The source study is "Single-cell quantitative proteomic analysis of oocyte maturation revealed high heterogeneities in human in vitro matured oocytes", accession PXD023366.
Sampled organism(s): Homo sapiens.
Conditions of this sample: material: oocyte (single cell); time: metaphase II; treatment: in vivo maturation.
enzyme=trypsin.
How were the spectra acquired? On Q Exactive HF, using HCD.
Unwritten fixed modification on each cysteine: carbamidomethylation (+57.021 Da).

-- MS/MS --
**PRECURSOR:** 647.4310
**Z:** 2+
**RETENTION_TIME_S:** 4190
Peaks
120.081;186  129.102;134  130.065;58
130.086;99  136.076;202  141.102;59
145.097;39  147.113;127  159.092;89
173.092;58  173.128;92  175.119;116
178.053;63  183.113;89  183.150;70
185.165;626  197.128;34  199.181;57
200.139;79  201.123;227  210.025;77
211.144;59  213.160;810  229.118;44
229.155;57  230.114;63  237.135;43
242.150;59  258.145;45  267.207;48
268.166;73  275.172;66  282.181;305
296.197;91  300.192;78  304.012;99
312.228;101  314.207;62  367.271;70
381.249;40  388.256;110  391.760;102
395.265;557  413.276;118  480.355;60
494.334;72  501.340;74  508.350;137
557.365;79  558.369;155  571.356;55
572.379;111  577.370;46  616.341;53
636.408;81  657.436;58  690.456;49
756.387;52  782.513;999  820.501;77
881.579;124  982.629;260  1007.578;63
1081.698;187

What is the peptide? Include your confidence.
VLVTVPLALLQK (very high, 99%)

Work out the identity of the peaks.
147.113: y1 | 275.172: y2 | 388.256: y3 | 501.340: y4 | 572.379: y5 | 782.513: y7 | 391.760: y7^2+ | 881.579: y8 | 982.629: y9 | 1081.698: y10 | 213.160: b2 | 312.228: b3 | 413.276: b4 | 129.102: y1-H2O | 130.086: y1-NH3 | 258.145: y2-NH3 | 395.265: b4-H2O | 494.334: b5-H2O | 185.165: a2 | 173.128: internal-VT-CO | 183.113: internal-VT-H2O | 183.150: internal-PL-CO | 197.128: internal-VP | 201.123: internal-VT | 211.144: internal-PL | 242.150: internal-LQ | 282.181: internal-PLA | 296.197: internal-LVT-H2O | 300.192: internal-VTV | 314.207: internal-LVT | 381.249: internal-VPLA | 508.350: internal-PLALL | 636.408: internal-PLALLQ

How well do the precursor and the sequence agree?
Error +3.3 ppm vs. calculated m/z 647.4289.